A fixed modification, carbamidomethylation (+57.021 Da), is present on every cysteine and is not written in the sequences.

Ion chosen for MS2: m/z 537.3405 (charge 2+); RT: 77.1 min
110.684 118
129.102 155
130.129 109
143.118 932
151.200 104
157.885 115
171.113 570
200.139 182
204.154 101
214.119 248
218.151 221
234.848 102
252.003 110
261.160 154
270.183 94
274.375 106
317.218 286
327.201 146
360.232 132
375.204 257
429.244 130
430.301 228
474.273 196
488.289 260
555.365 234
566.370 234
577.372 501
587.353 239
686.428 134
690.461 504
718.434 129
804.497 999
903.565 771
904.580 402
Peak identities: 129.102: y1-H2O, 143.118: a2, 171.113: b2, 200.139: y2-H2O, 214.119: internal-VN, 218.151: y2, 261.160: internal-IF, 270.183: b3, 317.218: y3, 327.201: internal-VNI, 375.204: internal-NIF, 430.301: y4, 474.273: internal-VNIF, 488.289: internal-NIFL, 577.372: y5, 690.461: y6, 804.497: y7, 903.565: y8
Rank 1: AVVNIFLVAK
Chance of being right: 99%
Alternative assignments: nothing close
Modifications: none
Molecular formula: C52H88N12O12
Organism: Rattus norvegicus
Residues whose order the peaks leave open: A1-V2, A9-K10

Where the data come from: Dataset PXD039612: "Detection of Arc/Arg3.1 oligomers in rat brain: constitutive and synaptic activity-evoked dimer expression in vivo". Sample organism: Rattus norvegicus. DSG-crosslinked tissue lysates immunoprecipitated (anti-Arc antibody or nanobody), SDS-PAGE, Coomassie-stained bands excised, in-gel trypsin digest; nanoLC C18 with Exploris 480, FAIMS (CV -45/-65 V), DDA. Digestion enzyme: trypsin. The instrument was Orbitrap Exploris 480, and the fragmentation method was HCD.